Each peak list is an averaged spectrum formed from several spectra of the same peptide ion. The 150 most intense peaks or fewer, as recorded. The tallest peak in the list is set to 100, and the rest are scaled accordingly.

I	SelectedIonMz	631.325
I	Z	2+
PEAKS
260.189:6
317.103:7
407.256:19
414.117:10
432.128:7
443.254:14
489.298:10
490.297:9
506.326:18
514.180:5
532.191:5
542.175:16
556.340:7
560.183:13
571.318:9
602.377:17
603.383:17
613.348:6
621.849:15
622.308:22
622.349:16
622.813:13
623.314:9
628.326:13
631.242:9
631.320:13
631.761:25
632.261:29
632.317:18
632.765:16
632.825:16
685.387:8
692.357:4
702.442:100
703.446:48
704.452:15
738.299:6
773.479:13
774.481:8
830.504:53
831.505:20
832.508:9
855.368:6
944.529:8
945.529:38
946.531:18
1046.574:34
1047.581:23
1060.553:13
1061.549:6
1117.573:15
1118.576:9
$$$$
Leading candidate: GSGDDGAPVVFLK (0.99)
PTMs: none | Chemical formula: C56H88N14O19 | Theoretical neutral mass: 1260.6350 Da | Share of listed intensity explained: 66% | Backbone bonds with an ion: 9 of 12 | Order taken from the database: G1-S2, P8-V9, L12-K13
Ion assignments: 260.189 -> y2+; 317.103 -> b4+; 407.256 -> y3+; 414.117 -> b5-H2O+; 432.128 -> b5+; 443.254 -> internal-PVVF; 489.298 -> y4-NH3+; 506.326 -> y4+; 532.191 -> a7+; 542.175 -> b7-H2O+; 556.340 -> internal-PVVFL; 560.183 -> b7+; 622.308 -> prec-H2O++; 622.813 -> prec-H2O++ 13C; 623.314 -> prec-H2O++ 13C2; 631.320 -> prec++; 702.442 -> y6+; 703.446 -> y6+ 13C; 704.452 -> y6+ 13C2; 738.299 -> b9-H2O+; 773.479 -> y7+; 774.481 -> y7+ 13C; 830.504 -> y8+; 831.505 -> y8+ 13C; 832.508 -> y8+ 13C2; 855.368 -> b10+; 945.529 -> y9+; 946.531 -> y9+ 13C; 1060.553 -> y10+; 1061.549 -> y10+ 13C; 1117.573 -> y11+; 1118.576 -> y11+ 13C

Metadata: organism=Zea mays. The method of fragmentation was CID.